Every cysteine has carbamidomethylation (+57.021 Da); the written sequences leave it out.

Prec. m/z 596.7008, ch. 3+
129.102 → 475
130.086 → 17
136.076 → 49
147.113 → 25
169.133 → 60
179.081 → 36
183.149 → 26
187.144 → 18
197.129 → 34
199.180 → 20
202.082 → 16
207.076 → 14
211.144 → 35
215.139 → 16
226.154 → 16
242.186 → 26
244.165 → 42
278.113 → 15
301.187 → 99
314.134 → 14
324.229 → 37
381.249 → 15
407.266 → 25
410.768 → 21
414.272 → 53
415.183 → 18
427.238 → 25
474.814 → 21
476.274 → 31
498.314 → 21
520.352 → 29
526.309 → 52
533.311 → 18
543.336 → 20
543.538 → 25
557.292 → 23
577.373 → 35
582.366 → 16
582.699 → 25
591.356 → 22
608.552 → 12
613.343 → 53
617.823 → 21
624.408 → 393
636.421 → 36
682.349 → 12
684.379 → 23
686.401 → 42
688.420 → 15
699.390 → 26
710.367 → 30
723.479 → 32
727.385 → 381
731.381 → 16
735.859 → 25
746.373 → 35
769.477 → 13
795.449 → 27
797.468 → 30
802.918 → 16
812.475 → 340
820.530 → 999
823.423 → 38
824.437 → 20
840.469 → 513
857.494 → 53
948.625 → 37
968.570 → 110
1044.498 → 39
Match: (carb)-LRNVSNLKPVPLIGPK (confident, 99%)
Modifications: carbamylation on the N-terminus
Chemical formula: C81H142N24O21
Calculated monoisotopic mass: 1787.0781 Da
Precursor error: +1.4 ppm
Protein's organism: Homo sapiens
Precursor neutral mass: 1787.081 Da
Stretches of unproven order: L1-N3, P11-L12
Fragment assignments: 129.102 [a1]; 130.086 [y1-NH3]; 147.113 [y1]; 169.133 [internal PV-CO]; 183.149 [internal PL-CO]; 197.129 [internal PV]; 202.082 [internal SN]; 211.144 [internal PL]; 226.154 [y2-H2O]; 242.186 [internal LK]; 244.165 [y2]; 301.187 [y3]; 324.229 [internal PLI]; 381.249 [internal PLIG]; 407.266 [internal PVPL]; 410.768 [y8^2]; 414.272 [y4]; 427.238 [b3]; 474.814 [y9^2]; 476.274 [b8-NH3^2]; 498.314 [a4]; 520.352 [internal PVPLI]; 526.309 [b4]; 533.311 [b9^2]; 577.373 [internal PVPLIG]; 613.343 [b5]; 624.408 [y6]; 699.390 [a6]; 723.479 [y7]; 727.385 [b6]; 812.475 [a7]; 820.530 [y8]; 840.469 [b7]; 948.625 [y9]; 968.570 [b8]

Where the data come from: Sample origin: Homo sapiens. Conditions of this sample: strain: U2OS; treatment: hydroxyurea; time: 2 h; extract: His10-SUMO-2 conjugate purification (denaturing). The proteins underwent trypsin digestion. Fragmentation mode: HCD.